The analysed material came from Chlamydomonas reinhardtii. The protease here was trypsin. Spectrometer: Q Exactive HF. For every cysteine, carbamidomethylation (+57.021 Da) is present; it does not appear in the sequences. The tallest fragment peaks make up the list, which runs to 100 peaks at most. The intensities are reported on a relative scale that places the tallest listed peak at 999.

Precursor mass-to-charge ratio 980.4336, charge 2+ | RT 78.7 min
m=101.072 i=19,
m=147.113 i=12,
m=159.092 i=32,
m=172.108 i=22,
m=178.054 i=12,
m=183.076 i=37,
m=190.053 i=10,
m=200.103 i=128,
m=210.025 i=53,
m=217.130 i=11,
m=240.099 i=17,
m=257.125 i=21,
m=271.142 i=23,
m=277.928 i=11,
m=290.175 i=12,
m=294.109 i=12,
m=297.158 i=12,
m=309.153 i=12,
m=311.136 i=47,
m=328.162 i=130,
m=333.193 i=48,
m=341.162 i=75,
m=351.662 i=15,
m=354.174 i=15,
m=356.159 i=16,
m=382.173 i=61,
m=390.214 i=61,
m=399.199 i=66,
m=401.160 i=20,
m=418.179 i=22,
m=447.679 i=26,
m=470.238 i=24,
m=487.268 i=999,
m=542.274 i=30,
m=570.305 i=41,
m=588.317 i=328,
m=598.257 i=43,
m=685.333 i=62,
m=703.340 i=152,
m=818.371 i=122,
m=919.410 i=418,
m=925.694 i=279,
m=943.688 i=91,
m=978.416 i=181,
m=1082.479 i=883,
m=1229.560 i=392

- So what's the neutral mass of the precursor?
  With 1.00728 as the proton mass, (m/z − 1.00728) × 2 = 1958.853 Da.

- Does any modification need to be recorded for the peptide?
  Yes. Modification entry: oxidation on M6.

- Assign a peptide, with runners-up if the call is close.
  AQQAAM[Oxidation]NFYTDDTPGWK
Certainty: secure, 99%

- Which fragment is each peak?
  147.113 → y1 +K
333.193 → y2 +W
390.214 → y3 +G
487.268 → y4 +P
588.317 → y5 +T
703.340 → y6 +D
818.371 → y7 +D
919.410 → y8 +T
1082.479 → y9 +Y
1229.560 → y10 +F
200.103 → b2 +AQ
328.162 → b3 +Q
399.199 → b4 +A
470.238 → b5 +A
570.305 → y5-H2O
685.333 → y6-H2O
183.076 → b2-NH3
311.136 → b3-NH3
382.173 → b4-NH3
172.108 → a2
257.125 → internal QQ
271.142 → internal QAA
341.162 → internal PGW
418.179 → internal QAAM[Oxidation]
101.072 → imm Q
159.092 → imm W

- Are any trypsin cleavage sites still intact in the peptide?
  There are none.